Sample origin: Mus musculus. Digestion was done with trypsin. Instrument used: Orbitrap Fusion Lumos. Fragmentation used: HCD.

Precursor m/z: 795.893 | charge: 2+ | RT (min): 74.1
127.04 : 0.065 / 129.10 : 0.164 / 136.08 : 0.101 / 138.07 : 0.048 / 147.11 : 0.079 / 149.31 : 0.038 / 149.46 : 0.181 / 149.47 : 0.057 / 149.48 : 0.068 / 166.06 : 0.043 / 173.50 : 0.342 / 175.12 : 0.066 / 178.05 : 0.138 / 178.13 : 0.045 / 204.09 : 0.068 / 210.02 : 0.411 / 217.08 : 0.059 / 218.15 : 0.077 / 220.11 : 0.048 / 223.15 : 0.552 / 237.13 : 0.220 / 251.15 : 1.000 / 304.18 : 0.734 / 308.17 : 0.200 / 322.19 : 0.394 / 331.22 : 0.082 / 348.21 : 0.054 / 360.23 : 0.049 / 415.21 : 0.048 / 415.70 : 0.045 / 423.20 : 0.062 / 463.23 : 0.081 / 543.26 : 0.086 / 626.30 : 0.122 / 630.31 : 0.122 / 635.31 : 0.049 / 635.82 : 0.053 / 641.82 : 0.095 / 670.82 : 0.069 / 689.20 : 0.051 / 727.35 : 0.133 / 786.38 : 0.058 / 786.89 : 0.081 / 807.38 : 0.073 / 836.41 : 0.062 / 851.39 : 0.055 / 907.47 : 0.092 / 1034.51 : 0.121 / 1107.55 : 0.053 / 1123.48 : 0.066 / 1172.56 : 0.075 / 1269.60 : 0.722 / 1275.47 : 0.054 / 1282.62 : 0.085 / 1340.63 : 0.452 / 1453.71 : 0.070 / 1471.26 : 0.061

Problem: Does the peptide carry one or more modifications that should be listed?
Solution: None.

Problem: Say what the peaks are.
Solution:
129.10,y1-H2O
136.08,imm(Y)
147.11,y1
218.15,y2
223.15,a2
251.15,b2
304.18,b3-H2O
322.19,b3
463.23,y5
543.26,int PGGTMV
626.30,y6
635.31,y13++
670.82,y14++
727.35,y7
786.89,p-H2O++
1172.56,y12
1269.60,y13
1340.63,y14
1453.71,y15

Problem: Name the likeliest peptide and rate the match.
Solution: HLAPGGTMVTYGGMAK (confidence 99%)

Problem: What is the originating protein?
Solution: Enoyl-[acyl-carrier-protein] reductase, mitochondrial (Mecr, Q9DCS3), residues 275 to 290.

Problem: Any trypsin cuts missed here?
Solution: The peptide contains none.